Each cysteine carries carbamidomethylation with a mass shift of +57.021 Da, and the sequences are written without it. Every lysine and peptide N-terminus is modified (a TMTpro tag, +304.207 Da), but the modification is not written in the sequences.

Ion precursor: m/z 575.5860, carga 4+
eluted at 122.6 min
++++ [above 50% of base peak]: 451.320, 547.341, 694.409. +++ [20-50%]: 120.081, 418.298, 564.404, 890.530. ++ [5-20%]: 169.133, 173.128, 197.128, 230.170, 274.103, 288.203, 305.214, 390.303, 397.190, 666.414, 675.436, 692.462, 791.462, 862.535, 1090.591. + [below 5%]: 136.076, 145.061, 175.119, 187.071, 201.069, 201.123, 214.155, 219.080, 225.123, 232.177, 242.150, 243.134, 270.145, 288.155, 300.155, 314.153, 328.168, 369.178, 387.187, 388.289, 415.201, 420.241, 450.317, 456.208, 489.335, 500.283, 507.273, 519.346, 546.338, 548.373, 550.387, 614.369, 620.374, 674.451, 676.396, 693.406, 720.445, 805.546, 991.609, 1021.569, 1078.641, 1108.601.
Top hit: IEFPVMSISGELQLK - 0.99
Elemental formula: C93[13C]14H177N19[15N]4O29S | Mass error: -0.2 ppm | Matched intensity: 89% | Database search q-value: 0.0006 | Taxon: Mus musculus | Measured neutral mass: 2298.315 Da | Order not shown by the fragments: G10-E11
Fragment assignments:
- b3, 694.409
- y1, 451.320
- b2, 547.341
- y2, 564.404
- b5, 890.530
- immonium F, 120.081
- b1, 418.298
- a3, 666.414
- b4, 791.462
- int. SGE, 274.103
- y3-NH3, 675.436
- b7-H2O, 1090.591
- int. PV, 197.128
- whole tag, 305.214
- a1, 390.303
- y3, 692.462
- int. PV-CO, 169.133
- a5, 862.535
- int. SI-CO, 173.128
- y3-H2O, 674.451
- a2, 519.346
- b6, 1021.569
- int. SI, 201.123
- int. LQ, 242.150
- int. GE, 187.071
- int. ISGE, 387.187
- b7, 1108.601
- y4, 805.546
- int. SG, 145.061
- int. SIS-H2O, 270.145
- int. MS, 219.080
- int. SIS, 288.155
- int. PVMS, 415.201
- int. EL-H2O, 225.123
- int. MS-H2O, 201.069
- int. EL, 243.134
- int. PVM, 328.168
- int. GEL, 300.155
- b3-H2O, 676.396
- y7, 1078.641
- int. LQ-CO, 214.155
- y6, 991.609

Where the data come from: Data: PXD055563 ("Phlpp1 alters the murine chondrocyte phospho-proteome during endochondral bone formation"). Species: Mus musculus. Sample details: material: chondrocytes; extract: total protein (unenriched); fraction: 03. The sample was digested using trypsin. Acquired on Orbitrap Fusion Lumos.